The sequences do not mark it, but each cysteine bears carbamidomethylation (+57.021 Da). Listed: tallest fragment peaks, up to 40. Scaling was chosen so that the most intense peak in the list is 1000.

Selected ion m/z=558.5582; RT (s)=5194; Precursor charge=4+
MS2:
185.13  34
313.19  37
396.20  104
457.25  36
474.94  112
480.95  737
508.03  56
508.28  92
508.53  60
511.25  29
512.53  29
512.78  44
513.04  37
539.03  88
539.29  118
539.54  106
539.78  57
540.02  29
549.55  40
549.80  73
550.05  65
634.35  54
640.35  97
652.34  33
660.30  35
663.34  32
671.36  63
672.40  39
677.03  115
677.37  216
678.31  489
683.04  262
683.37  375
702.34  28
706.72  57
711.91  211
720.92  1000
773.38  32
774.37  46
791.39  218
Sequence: IAQSDYIPTQQDVLRTRVK
P(correct): 90%
Lower-ranked matches: n/a
Modifications: none
Formula: C97H163N29O31
Calculated mass: 2230.2070 Da
Precursor mass error: -1.5 ppm
Intensity explained: 69%
Bond coverage: 6 of 18
Source protein: Guanine nucleotide-binding protein G(i) subunit alpha-2 (Gnai2, P08752)
Explained peaks: 185.13 (b2) | 313.19 (b3) | 480.95 (y12+++) | 512.53 (y17++++) | 512.78 (y17++++ iso1) | 640.35 (y16+++) | 660.30 (b6-H2O) | 672.40 (y11++) | 678.31 (b6) | 683.04 (y17+++) | 683.37 (y17+++ iso1) | 706.72 (y18+++) | 711.91 (y12-H2O++) | 720.92 (y12++) | 773.38 (b7-H2O) | 774.37 (b7-NH3) | 791.39 (b7)

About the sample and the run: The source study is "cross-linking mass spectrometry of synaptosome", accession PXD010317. Species of origin: Mus musculus. Proteolytic enzyme: trypsin. The instrument in this experiment was LTQ Orbitrap Elite; ions were fragmented by CID.